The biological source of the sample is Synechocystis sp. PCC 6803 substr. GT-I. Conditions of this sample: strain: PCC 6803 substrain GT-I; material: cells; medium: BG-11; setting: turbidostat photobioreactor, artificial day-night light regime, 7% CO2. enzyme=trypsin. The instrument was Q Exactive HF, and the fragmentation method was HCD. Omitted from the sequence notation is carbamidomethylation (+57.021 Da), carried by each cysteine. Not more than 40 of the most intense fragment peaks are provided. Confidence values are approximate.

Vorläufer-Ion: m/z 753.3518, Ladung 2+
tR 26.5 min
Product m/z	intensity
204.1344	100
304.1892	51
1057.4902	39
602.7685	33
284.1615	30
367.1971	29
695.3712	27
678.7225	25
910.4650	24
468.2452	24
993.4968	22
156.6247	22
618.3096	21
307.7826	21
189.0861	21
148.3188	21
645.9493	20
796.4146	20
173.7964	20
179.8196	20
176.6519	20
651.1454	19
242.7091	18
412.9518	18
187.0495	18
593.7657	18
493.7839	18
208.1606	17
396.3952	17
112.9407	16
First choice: TSIM(+15.99)M(+15.99)NTVQTYGK [0.99]
Formula: C62H104N16O23S2 | Calculated monoisotopic mass: 1504.6902 Da | Bond coverage: 9 of 12 | Protein match: Slr0607 protein (slr0607, P74754) | Observed mass: 1504.689 Da | Order taken from the database: T1-S2, V8-Q9, G12-K13
Fragment ions: 189.0861 (b2+), 204.1344 (y2+), 284.1615 (b3-H2O+), 367.1971 (y3+), 468.2452 (y4+), 593.7657 (y10-H2O++), 602.7685 (y10++), 695.3712 (y6+), 796.4146 (y7+), 910.4650 (y8+), 993.4968 (y9-CH4SO+), 1057.4902 (y9+)